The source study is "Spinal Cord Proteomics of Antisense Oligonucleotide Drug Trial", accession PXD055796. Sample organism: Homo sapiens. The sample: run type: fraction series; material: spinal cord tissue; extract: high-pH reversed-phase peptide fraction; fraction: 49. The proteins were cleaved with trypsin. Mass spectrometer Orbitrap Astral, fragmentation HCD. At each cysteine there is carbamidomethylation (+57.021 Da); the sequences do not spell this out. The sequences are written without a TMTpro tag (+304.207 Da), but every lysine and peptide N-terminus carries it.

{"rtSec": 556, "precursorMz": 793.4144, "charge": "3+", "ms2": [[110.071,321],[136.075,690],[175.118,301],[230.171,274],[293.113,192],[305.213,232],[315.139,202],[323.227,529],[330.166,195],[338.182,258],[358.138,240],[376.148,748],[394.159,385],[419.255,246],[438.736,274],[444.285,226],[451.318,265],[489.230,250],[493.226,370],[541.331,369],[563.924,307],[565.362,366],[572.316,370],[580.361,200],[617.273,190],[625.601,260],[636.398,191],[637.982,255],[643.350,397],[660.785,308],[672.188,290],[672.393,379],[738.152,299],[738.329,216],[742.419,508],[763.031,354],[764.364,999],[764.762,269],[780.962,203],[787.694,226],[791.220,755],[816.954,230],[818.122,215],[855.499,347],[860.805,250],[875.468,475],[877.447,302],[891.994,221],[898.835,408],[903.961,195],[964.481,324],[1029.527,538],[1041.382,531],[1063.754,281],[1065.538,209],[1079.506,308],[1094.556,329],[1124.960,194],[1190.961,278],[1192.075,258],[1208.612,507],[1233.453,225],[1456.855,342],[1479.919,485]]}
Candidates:
1. SALN[Deamidated]SESASELELVAPTQAR (leaning)
Measured neutral mass: 2377.221 Da
Labelled peaks: y(1) +R at 175.118; y(5) at 572.316; y(6) +A at 643.350; y(7) +V at 742.419; y(8) +L at 855.499; b(8) at 1065.538; y(8)-H2O^2 at 419.255; cleaved tag at 305.213